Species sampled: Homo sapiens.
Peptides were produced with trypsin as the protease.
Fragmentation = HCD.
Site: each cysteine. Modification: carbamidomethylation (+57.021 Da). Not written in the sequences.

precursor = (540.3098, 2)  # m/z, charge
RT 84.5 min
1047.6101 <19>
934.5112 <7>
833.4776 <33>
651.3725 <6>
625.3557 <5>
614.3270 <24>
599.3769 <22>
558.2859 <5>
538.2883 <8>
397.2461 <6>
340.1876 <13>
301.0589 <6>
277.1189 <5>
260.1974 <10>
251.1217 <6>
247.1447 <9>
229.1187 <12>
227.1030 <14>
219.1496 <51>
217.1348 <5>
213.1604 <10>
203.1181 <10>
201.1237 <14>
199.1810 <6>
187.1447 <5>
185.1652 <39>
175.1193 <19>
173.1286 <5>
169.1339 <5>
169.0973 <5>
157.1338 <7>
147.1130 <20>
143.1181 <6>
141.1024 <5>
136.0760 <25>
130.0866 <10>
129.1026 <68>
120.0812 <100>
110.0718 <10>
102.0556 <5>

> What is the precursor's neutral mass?
1078.605 Da, found by subtracting 1.00728 from the m/z and multiplying the difference by 2.

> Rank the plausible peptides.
{"FVSFPEILK": "98%"}

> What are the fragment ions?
{"y1 +K": 147.1130, "y2 +L": 260.1974, "y5 +PEI": 599.3769, "y7 +SF": 833.4776, "b2 +FV": 247.1447, "y1-18": 129.1026, "y1-17": 130.0866, "a2": 219.1496, "int PEI": 340.1876, "imm E": 102.0556, "imm F": 120.0812}